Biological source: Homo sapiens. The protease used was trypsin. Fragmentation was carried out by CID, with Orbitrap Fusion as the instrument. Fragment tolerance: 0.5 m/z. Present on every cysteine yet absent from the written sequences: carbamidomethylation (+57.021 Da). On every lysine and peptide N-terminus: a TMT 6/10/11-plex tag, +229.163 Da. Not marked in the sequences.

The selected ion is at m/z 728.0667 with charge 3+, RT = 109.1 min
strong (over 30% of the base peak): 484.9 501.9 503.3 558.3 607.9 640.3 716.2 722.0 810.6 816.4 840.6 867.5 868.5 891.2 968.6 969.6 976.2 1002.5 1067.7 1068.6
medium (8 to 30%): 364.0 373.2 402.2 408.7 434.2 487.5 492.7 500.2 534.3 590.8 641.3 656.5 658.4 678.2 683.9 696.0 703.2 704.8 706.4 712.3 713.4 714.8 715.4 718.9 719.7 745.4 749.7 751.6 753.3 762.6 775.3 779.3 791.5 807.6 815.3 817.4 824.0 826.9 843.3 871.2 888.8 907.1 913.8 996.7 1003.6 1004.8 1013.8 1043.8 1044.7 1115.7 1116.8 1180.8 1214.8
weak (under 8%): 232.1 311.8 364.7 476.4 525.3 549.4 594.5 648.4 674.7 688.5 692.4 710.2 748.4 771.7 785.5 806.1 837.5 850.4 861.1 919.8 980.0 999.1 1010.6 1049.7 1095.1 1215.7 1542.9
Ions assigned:
y2: 232.1
y4: 402.2
y5: 503.3
y6: 640.3
y8: 810.6
y9: 867.5
y9++: 434.2
y10: 968.6
y10++: 484.9
y11: 1067.7
y11++: 534.3
y12: 1180.8
y12++: 590.8
y13++: 683.9
y14++: 719.7
b5: 688.5
b6: 745.4
b7: 816.4
b8: 1002.5
b8++: 501.9
b9: 1115.7
b9++: 558.3
b10: 1214.8
b10++: 607.9
b11++: 658.4
b13++: 715.4
b14: 1542.9
b15++: 840.6
b16++: 891.2
b17++: 919.8
b18++: 976.2
y9-NH3: 850.4
y11-H2O++: 525.3
b13-H2O++: 706.4
precursor-H2O+++: 722.0
y6 iso1: 641.3
b7 iso1: 817.4
y9 iso1: 868.5
y10 iso1: 969.6
b8 iso1: 1003.6
y11 iso1: 1068.6
b9 iso1: 1116.8
b10 iso1: 1215.7
First choice: AAQSTGAWIVTGGLHTGIGR, probability 99%
Modifications: only the fixed ones
Elemental formula: C93[13C]4H157N28[15N]O28
Precursor mass error: -3.4 ppm
Matched intensity: 70%
Bond coverage: 14 of 19
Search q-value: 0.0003
Protein: Transient receptor potential cation channel subfamily M member 4 (TRPM4, Q8TD43)
Position in protein: 145-164
Observed mass: 2181.178 Da
Stretches of unproven order: A1-T5, G19-R20